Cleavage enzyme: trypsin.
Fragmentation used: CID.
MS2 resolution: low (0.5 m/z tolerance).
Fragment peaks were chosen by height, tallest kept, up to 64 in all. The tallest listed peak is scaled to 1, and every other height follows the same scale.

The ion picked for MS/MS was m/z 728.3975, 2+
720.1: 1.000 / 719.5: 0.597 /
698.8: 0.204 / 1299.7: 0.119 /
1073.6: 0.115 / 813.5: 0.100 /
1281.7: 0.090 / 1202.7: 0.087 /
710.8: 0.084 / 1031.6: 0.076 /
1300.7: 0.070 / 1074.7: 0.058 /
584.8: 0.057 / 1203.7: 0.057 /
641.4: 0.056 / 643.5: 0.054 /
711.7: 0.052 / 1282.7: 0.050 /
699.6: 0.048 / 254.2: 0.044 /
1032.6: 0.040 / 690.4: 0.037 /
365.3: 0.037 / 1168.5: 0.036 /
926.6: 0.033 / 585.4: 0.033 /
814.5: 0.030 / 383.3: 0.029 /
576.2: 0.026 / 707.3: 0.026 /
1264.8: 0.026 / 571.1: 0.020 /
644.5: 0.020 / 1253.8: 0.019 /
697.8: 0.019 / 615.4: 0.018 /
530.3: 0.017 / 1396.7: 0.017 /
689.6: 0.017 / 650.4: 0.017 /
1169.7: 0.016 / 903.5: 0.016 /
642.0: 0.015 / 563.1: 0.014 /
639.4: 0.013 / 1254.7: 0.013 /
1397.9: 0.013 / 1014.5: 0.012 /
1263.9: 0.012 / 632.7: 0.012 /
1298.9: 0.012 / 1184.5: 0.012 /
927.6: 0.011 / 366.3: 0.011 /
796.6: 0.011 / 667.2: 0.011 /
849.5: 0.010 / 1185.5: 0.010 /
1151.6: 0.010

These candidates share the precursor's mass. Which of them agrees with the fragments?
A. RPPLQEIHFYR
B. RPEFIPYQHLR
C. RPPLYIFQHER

RPEFIPYQHLR, labeled B.

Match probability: 0.99
Assignments: y6 at 813.5, y7 at 926.6, y8 at 1073.6, y9 at 1202.7, y10 at 1299.7, b2 at 254.2, b3 at 383.3, b5 at 643.5, b8 at 1031.6, b9 at 1168.5, b10 at 1281.7, b3-H2O at 365.3, b10-NH3 at 1264.8, precursor-H2O(2+) at 719.5, b5 isotope at 644.5, y6 isotope at 814.5, y7 isotope at 927.6, b8 isotope at 1032.6, y8 isotope at 1074.7, b9 isotope at 1169.7, y9 isotope at 1203.7, y10 isotope at 1300.7